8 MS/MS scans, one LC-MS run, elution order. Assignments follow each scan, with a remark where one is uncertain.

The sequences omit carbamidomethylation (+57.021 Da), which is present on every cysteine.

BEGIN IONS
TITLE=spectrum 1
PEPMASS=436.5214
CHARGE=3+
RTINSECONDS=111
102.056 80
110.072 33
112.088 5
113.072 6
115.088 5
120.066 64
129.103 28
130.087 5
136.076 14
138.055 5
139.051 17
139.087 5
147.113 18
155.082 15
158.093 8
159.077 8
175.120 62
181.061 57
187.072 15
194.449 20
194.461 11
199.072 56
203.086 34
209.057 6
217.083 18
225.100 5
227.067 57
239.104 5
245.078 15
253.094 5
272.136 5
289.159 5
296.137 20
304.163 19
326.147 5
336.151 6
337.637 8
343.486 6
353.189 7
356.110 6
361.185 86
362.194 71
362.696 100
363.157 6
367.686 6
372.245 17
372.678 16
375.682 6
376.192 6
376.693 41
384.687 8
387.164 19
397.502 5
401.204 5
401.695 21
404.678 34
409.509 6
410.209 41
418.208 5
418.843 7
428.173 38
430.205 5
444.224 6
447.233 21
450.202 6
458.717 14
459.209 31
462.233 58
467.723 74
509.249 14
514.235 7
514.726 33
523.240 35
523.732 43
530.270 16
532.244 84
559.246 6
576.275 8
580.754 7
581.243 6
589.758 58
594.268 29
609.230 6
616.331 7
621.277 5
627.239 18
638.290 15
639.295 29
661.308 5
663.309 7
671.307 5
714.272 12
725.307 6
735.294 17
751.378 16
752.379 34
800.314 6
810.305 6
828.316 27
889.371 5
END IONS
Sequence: EDEDRSNTGER [high, 99%]
Modifications: none | Calculated mass: 1306.5386 Da | Backbone bonds with an ion: 10 of 10
Peak labels:
- a1, 102.056
- imm. R-NH3, 112.088
- y1-NH3, 158.093
- TG internal, 159.077
- y1, 175.120
- GE internal, 187.072
- a2, 217.083
- b2-H2O, 227.067
- b2, 245.078
- DR internal, 272.136
- y2, 304.163
- b3-H2O, 356.110
- y3, 361.185
- y7-H2O 2+, 401.204
- y7-NH3 2+, 401.695
- y7 2+, 410.209
- y4-H2O, 444.224
- y8-H2O 2+, 458.717
- y8-NH3 2+, 459.209
- y4, 462.233
- y8 2+, 467.723
- y9-H2O 2+, 523.240
- y9-NH3 2+, 523.732
- y9 2+, 532.244
- y5-NH3, 559.246
- y5, 576.275
- y10-H2O 2+, 580.754
- y10-NH3 2+, 581.243
- y10 2+, 589.758
- b5-H2O, 627.239
- y6, 663.309
- b6-H2O, 714.272
- b7-H2O, 828.316

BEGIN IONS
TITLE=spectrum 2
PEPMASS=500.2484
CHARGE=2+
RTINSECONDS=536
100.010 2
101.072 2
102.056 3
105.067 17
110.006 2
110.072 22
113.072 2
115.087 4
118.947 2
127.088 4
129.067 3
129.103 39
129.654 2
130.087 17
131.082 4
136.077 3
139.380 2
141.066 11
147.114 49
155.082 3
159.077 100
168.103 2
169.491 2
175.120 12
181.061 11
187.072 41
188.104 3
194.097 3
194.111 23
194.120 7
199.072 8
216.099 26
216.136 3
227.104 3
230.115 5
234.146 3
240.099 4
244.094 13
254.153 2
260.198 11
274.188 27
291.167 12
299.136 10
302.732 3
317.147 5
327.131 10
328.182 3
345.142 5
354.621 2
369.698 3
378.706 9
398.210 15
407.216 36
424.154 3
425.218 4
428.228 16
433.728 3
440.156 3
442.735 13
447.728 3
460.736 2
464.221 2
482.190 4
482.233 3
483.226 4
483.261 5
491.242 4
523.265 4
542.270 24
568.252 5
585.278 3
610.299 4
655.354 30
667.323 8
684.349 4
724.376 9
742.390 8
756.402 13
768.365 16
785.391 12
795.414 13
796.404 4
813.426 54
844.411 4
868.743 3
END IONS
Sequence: DAGTLNHGSK [high, 99%]
Modifications: none | Calculated mass: 998.4781 Da | Backbone bonds with an ion: 9 of 9
Peak labels:
- AG-CO internal, 101.072
- imm. H, 110.072
- AG internal, 129.067
- y1-H2O, 129.103
- y1-NH3, 130.087
- y1, 147.114
- a2, 159.077
- b2, 187.072
- a3, 216.099
- y2-H2O, 216.136
- AGT internal, 230.115
- y2, 234.146
- b3, 244.094
- y3, 291.167
- a4, 317.147
- b4-H2O, 327.131
- y6 2+, 328.182
- b4, 345.142
- y7-H2O 2+, 369.698
- y7 2+, 378.706
- y8-H2O 2+, 398.210
- y8 2+, 407.216
- y4, 428.228
- y9-H2O 2+, 433.728
- y9 2+, 442.735
- parent-H2O 2+, 491.242
- y5, 542.270
- y6, 655.354
- y7, 756.402
- y8-H2O, 795.414
- y8-NH3, 796.404
- y8, 813.426

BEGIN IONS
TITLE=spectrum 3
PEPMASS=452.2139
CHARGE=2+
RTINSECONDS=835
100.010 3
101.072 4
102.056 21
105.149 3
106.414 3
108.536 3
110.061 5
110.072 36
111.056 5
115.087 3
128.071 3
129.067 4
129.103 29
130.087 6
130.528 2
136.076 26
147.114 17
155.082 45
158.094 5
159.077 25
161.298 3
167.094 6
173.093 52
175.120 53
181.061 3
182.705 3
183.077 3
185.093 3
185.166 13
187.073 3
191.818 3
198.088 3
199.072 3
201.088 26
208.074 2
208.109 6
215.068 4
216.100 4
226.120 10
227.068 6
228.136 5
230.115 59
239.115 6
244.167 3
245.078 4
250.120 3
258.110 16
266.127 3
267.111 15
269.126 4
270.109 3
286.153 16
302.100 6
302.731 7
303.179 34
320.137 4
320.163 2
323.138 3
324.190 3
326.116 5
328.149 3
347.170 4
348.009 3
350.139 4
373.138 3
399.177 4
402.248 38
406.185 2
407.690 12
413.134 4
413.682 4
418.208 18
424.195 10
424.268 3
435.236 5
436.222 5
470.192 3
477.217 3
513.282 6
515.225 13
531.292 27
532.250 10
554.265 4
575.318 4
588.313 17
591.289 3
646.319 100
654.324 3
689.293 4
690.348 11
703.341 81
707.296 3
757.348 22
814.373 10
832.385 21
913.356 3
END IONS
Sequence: AEGDEVQR [high, 99%]
Modifications: none | Calculated mass: 902.4094 Da | Backbone bonds with an ion: 7 of 7
Peak labels:
- imm. Q, 101.072
- imm. E, 102.056
- y1-NH3, 158.094
- EG-CO internal, 159.077
- a2, 173.093
- y1, 175.120
- b2-H2O, 183.077
- EG internal, 187.073
- b2, 201.088
- DE-H2O internal, 227.068
- VQ internal, 228.136
- a3, 230.115
- DE internal, 245.078
- b3, 258.110
- y2-NH3, 286.153
- EGD internal, 302.100
- y2, 303.179
- b4, 373.138
- y3, 402.248
- y7-H2O 2+, 407.690
- y4-H2O, 513.282
- y4, 531.292
- y5, 646.319
- y6, 703.341
- y7-H2O, 814.373
- y7, 832.385

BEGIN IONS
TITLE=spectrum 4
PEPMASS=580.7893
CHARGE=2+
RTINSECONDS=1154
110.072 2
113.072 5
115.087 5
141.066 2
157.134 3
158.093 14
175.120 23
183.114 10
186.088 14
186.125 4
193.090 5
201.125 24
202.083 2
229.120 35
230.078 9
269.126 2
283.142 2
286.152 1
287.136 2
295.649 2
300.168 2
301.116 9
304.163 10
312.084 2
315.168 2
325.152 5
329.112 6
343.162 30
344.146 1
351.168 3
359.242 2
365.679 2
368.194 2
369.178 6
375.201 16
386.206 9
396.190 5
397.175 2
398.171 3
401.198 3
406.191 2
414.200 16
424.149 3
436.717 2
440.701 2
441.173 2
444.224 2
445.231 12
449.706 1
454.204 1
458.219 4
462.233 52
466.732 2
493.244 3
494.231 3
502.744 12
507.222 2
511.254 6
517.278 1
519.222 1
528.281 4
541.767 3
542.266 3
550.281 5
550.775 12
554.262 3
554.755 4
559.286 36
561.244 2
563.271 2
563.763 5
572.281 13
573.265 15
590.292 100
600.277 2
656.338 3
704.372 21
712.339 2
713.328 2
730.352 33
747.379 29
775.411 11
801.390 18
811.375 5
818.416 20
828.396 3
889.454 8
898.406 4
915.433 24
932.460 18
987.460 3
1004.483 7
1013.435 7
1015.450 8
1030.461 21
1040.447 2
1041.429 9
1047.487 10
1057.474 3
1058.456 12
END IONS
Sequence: LDNAR(cit)QSAER [high, 99%]
Modifications: citrullination on R5 | Calculated mass: 1159.5582 Da | Backbone bonds with an ion: 9 of 9
Peak labels:
- y1-NH3, 158.093
- y1, 175.120
- NA internal, 186.088
- a2, 201.125
- DN-CO internal, 202.083
- b2, 229.120
- DN internal, 230.078
- y2-H2O, 286.152
- y2-NH3, 287.136
- y5 2+, 295.649
- DNA internal, 301.116
- y2, 304.163
- a3, 315.168
- b3-H2O, 325.152
- b3, 343.162
- y6-NH3 2+, 365.679
- y3, 375.201
- a4, 386.206
- b4-H2O, 396.190
- b4-NH3, 397.175
- y7-NH3 2+, 401.198
- b4, 414.200
- y4-H2O, 444.224
- y8-NH3 2+, 458.219
- y4, 462.233
- y8 2+, 466.732
- b5-NH3, 554.262
- parent-NH3 2+, 572.281
- y5-NH3, 573.265
- y5, 590.292
- y6-NH3, 730.352
- y6, 747.379
- y7-NH3, 801.390
- y7, 818.416
- y8-NH3, 915.433
- y8, 932.460
- y9-NH3, 1030.461
- y9, 1047.487

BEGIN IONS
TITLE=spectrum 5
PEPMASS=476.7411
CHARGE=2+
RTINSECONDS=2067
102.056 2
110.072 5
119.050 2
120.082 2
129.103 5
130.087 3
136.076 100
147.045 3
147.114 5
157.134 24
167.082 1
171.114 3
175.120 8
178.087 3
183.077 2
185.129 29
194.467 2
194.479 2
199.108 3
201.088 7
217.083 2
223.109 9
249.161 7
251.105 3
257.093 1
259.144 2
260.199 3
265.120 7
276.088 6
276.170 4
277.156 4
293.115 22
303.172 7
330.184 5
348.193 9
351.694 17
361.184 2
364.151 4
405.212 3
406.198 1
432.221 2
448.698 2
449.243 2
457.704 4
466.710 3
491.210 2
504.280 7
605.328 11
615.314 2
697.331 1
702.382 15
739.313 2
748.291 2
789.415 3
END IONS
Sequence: YSPTVQ(deam)TR [high, 99%]
Modifications: deamidation on Q6 | Calculated mass: 951.4662 Da | Backbone bonds with an ion: 7 of 7
Peak labels:
- imm. Y, 136.076
- PT-CO internal, 171.114
- y1, 175.120
- PT internal, 199.108
- a2, 223.109
- b2, 251.105
- y2-NH3, 259.144
- y2, 276.170
- y5 2+, 303.172
- y6 2+, 351.694
- y3, 405.212
- y4, 504.280
- y5, 605.328
- y6, 702.382
- y7, 789.415

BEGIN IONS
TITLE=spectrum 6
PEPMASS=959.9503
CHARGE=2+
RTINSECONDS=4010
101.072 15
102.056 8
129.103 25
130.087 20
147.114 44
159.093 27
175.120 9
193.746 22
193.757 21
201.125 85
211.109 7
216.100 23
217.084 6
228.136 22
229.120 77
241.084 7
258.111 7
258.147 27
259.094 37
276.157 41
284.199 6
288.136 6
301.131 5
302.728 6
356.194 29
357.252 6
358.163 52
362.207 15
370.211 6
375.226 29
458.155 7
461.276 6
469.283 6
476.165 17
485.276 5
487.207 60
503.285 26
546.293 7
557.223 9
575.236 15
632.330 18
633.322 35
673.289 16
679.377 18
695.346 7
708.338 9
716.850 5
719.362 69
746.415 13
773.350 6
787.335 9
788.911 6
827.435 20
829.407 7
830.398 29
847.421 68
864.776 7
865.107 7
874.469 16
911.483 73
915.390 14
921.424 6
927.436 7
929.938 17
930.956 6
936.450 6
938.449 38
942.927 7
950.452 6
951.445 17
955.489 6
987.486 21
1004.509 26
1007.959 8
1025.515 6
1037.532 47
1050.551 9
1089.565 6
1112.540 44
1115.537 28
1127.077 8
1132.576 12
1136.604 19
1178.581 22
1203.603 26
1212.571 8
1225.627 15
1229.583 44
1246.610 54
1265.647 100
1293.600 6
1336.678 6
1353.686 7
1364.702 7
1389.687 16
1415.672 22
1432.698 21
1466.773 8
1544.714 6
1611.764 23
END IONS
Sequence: DLEEWNQR(cit)QSEQVEK [high, 99%]
Modifications: citrullination on R8 | Calculated mass: 1917.8704 Da | Backbone bonds with an ion: 13 of 14
Peak labels:
- imm. Q, 101.072
- imm. E, 102.056
- y1-H2O, 129.103
- y1-NH3, 130.087
- y1, 147.114
- imm. W, 159.093
- a2, 201.125
- b2-H2O, 211.109
- QS internal, 216.100
- SE internal, 217.084
- QV internal, 228.136
- b2, 229.120
- EE-H2O internal, 241.084
- EQ internal, 258.111
- y2-H2O, 258.147
- EE internal, 259.094
- y2, 276.157
- WN internal, 301.131
- b3, 358.163
- y3, 375.226
- y4-H2O, 485.276
- b4, 487.207
- y4, 503.285
- y5, 632.330
- b5, 673.289
- y11-NH3 2+, 708.338
- y11 2+, 716.850
- y6, 719.362
- b6, 787.335
- y7-H2O, 829.407
- y7-NH3, 830.398
- y7, 847.421
- b7, 915.390
- y8-NH3, 987.486
- y8, 1004.509
- y9-NH3, 1115.537
- y9, 1132.576
- y10-NH3, 1229.583
- y10, 1246.610
- y11-NH3, 1415.672
- y11, 1432.698
- y12-NH3, 1544.714

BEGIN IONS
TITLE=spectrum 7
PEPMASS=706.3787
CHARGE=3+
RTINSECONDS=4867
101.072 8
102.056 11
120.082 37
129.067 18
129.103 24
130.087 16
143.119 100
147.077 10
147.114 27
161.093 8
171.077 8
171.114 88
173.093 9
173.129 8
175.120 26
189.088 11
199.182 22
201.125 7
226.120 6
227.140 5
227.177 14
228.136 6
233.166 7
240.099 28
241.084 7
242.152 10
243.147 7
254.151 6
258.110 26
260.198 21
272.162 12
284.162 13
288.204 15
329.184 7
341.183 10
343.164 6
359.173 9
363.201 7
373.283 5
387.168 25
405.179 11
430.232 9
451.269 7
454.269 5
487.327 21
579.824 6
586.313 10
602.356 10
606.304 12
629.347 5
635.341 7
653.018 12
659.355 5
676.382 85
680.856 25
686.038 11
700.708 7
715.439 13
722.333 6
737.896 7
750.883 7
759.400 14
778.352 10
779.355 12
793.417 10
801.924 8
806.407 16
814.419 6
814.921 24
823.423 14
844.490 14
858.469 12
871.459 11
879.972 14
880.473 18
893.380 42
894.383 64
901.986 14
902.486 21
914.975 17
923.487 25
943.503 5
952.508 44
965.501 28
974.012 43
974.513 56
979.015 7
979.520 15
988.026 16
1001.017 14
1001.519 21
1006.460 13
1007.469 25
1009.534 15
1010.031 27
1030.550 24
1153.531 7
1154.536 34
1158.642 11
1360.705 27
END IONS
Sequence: VATSLQR(cit)SDKGEELDNLIK [low, 55%]; or VATSLQ(deam)RSDKGEELDNLIK [low, 45%]
Peak labels (best match):
- imm. Q, 101.072
- imm. E, 102.056
- y1-H2O, 129.103
- y1-NH3, 130.087
- a2, 143.119
- y1, 147.114
- b2, 171.114
- b3-H2O, 254.151
- y2, 260.198
- b3, 272.162
- SLQ internal, 329.184
- b4-H2O, 341.183
- LDN internal, 343.164
- y3, 373.283
- TSLQ internal, 430.232
- b5-H2O, 454.269
- y4, 487.327
- y10 2+, 579.824
- y5, 602.356
- y12 2+, 680.856
- parent-NH3 3+, 700.708
- y6, 715.439
- y13-NH3 2+, 750.883
- y13 2+, 759.400
- y14-H2O 2+, 814.419
- y14-NH3 2+, 814.921
- y14 2+, 823.423
- y7, 844.490
- y15-NH3 2+, 871.459
- y15 2+, 879.972
- y15 2+ M+1, 880.473
- y16-NH3 2+, 914.975
- y16 2+, 923.487
- y17-NH3 2+, 965.501
- y17 2+, 974.012
- y17 2+ M+1, 974.513
- y18-NH3 2+, 1001.017
- y18-NH3 2+ M+1, 1001.519
- y18 2+, 1009.534
- y18 2+ M+1, 1010.031
- y9, 1030.550
- y10, 1158.642
- y12, 1360.705

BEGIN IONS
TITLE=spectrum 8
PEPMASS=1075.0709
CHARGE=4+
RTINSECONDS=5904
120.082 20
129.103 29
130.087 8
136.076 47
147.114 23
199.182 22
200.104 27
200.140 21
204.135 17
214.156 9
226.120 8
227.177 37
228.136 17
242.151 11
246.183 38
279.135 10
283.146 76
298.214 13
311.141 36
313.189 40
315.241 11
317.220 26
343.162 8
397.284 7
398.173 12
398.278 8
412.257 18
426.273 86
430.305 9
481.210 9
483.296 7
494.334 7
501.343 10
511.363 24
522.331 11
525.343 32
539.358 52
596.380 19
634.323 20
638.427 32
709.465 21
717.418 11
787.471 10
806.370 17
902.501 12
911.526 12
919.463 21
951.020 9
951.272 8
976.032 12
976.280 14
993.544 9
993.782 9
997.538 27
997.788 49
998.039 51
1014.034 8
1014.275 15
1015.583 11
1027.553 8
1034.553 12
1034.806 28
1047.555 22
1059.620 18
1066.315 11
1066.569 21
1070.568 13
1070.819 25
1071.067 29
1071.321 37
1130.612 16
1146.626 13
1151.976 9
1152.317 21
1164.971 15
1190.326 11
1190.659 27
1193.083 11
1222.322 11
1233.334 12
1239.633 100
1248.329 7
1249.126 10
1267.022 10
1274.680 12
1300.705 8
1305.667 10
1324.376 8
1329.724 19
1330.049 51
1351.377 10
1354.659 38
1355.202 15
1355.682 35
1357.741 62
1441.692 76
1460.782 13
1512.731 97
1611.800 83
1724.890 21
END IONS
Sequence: YFSTTEDYDHEITGLRVSVGLLLVKSVQVKLGDSWDVK [fairly high, 90%]
Modifications: none | Calculated mass: 4296.2318 Da | Backbone bonds with an ion: 18 of 37
Peak labels:
- imm. F, 120.082
- y1-H2O, 129.103
- y1-NH3, 130.087
- imm. Y, 136.076
- y1, 147.114
- y2, 246.183
- a2, 283.146
- b2, 311.141
- GLLL internal, 397.284
- b3, 398.173
- VKLG internal, 398.278
- b4-H2O, 481.210
- y5, 634.323
- y7, 806.370
- y8, 919.463
- y36 4+, 997.538
- y36 4+ M+1, 997.788
- y36 4+ M+2, 998.039
- y9, 1047.555
- parent-H2O 4+, 1070.568
- parent-NH3 4+, 1070.819
- parent-NH3 4+ M+1, 1071.067
- parent-NH3 4+ M+2, 1071.321
- y10, 1146.626
- y31 3+, 1151.976
- y31 3+ M+1, 1152.317
- y32 3+, 1190.326
- y32 3+ M+1, 1190.659
- y33 3+, 1233.334
- b22 2+, 1249.126
- y34 3+, 1267.022
- y11, 1274.680
- y35 3+, 1300.705
- b23 2+, 1305.667
- y36 3+, 1329.724
- y36 3+ M+1, 1330.049
- b36 3+, 1351.377
- b24 2+, 1355.202
- y13, 1460.782

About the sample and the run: Sample from Homo sapiens. The sample: material: saliva; clinical group: healthy. Digestion protease: trypsin. The experiment used HCD for fragmentation.